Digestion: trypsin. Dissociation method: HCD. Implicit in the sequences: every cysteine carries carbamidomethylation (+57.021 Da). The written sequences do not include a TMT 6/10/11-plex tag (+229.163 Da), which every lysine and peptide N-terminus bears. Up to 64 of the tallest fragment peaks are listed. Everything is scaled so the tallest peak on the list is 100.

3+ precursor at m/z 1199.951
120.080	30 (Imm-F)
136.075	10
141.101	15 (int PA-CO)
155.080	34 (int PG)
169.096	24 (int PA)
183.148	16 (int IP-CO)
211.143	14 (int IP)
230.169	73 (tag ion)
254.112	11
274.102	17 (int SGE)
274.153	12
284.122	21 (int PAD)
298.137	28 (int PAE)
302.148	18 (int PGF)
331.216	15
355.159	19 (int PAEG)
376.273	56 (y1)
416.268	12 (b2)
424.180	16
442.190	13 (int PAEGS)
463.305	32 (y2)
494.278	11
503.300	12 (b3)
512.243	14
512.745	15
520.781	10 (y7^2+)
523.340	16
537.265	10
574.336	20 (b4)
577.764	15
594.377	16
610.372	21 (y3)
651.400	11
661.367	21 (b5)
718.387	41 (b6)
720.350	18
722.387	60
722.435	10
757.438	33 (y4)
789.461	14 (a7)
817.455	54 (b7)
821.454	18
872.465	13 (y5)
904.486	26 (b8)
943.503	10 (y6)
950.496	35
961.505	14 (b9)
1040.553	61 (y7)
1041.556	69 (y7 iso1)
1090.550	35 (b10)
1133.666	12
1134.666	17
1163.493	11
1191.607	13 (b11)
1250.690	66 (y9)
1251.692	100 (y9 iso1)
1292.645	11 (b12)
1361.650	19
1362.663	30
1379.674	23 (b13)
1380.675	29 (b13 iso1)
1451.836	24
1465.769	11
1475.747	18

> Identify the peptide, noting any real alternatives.
SVSASGVSGETTSIPGFPAEGSIPLPADFFSK (secure, 99%)